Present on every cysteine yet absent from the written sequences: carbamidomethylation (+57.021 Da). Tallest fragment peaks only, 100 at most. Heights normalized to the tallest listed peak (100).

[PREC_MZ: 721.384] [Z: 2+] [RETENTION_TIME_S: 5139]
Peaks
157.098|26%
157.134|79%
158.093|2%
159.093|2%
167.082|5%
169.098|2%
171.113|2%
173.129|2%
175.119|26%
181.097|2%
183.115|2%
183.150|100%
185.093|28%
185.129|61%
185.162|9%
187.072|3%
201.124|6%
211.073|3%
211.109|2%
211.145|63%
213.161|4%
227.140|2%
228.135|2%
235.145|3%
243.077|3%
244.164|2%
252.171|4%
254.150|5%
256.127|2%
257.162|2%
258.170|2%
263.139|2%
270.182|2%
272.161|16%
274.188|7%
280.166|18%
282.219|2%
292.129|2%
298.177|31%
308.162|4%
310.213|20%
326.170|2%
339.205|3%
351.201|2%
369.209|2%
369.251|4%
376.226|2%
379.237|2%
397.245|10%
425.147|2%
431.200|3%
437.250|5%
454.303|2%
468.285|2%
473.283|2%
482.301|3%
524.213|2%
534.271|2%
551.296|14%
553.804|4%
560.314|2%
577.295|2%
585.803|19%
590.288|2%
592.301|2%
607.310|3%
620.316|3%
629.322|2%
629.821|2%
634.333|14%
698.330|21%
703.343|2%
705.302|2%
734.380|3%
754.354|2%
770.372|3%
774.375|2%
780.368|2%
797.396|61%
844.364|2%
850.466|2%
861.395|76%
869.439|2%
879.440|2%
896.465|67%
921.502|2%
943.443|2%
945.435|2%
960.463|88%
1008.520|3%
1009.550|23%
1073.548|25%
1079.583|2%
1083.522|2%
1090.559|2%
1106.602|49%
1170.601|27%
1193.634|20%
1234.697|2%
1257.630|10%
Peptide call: ALSPIVYM[Oxidation]NYVR
Confidence: 90%
Modified residues: oxidation on M8
Calculated mass: 1440.7435 Da
Intensity explained: 91%
Taxon: Bombyx mori
Cleavage: one end was not made by the enzyme
Order not fixed by the main ion series: A1-L2
Annotation:
- 175.119: y1+
- 274.188: y2+
- 437.250: y3+
- 551.296: y4+
- 698.330: y5+
- 861.395: y6+
- 431.200: y6++
- 960.463: y7+
- 1073.548: y8+
- 1170.601: y9+
- 585.803: y9++
- 1257.630: y10+
- 629.322: y10++
- 185.129: b2+
- 272.161: b3+
- 482.301: b5+
- 158.093: y1-NH3+
- 257.162: y2-NH3+
- 534.271: y4-NH3+
- 634.333: y5-CH4SO+
- 797.396: y6-CH4SO+
- 844.364: y6-NH3+
- 896.465: y7-CH4SO+
- 943.443: y7-NH3+
- 1009.550: y8-CH4SO+
- 1106.602: y9-CH4SO+
- 553.804: y9-CH4SO++
- 577.295: y9-NH3++
- 1193.634: y10-CH4SO+
- 620.316: y10-H2O++
- 254.150: b3-H2O+
- 351.201: b4-H2O+
- 157.134: a2+
- 244.164: a3+
- 454.303: a5+
- 157.098: SP-CO internal
- 167.082: SP-H2O internal
- 173.129: LS-CO internal
- 183.115: LS-H2O internal
- 183.150: PI-CO internal
- 185.093: SP internal
- 201.124: LS internal
- 211.145: PI internal
- 213.161: IV internal
- 235.145: VY-CO internal
- 263.139: VY internal
- 280.166: LSP-H2O internal
- 298.177: LSP internal
- 310.213: PIV internal
- 376.226: IVY internal
- 397.245: SPIV internal
- 425.147: YM[Oxidation]N internal
- 629.821: y10++ M+1

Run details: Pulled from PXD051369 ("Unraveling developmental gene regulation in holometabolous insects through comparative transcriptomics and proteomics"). Taxonomy: Bombyx mori. Experimental condition: material: whole animal; time: egg, freshly laid (white); stage: egg. The proteins had been digested by trypsin. Precursors were fragmented using HCD; instrument: Orbitrap Exploris 480.